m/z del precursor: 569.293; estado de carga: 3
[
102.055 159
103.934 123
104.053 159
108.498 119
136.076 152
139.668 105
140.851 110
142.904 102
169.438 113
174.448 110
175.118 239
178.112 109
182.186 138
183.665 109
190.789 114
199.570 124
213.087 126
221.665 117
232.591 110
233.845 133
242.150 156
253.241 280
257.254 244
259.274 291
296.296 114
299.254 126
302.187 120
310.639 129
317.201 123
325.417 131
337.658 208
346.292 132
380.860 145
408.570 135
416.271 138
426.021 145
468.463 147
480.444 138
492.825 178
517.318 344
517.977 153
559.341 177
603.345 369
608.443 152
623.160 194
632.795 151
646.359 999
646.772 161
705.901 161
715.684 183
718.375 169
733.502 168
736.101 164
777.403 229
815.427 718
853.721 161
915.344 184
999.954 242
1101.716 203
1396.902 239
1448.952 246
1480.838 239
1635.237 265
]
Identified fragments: 175.118: y1 +R, 603.345: y5, 718.375: y6 +D, 815.427: y7 +P, 317.201: b1 +[+229.1629]-S, 416.271: b2 +V, 517.318: b3 +T, 646.359: b4 +E, 777.403: b5 +M, 102.055: imm E, 104.053: imm M
Interpretation: [+229.1629]-SVTEMNPDLSVER
Chance of being right: 99%
PTMs: a TMT 6/10/11-plex tag on the N-terminus
Chemical formula: C68[13C]4H121N18[15N]O26S
Monoisotopic mass: 1704.8555 Da
Intensity explained: 31%
Bond coverage: 9 of 12
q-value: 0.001
Species: Mytilus galloprovincialis
Measured neutral mass: 1704.857 Da
Order not shown by the fragments: L9-E12

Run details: The sample was prepared from Mytilus galloprovincialis. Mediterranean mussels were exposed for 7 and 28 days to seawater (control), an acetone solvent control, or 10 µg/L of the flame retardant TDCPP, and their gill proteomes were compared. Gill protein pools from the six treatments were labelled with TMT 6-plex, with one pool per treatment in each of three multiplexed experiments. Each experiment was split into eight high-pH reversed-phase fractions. Sample conditions: run type: fraction series; material: gills; mixed conditions: control, solvent control (acetone) and TDCPP 10 µg/L at 7 and 28 days; extract: high pH reversed-phase peptide fraction; fraction: fraction 2. Protease: trypsin. Measured on LTQ Orbitrap Elite.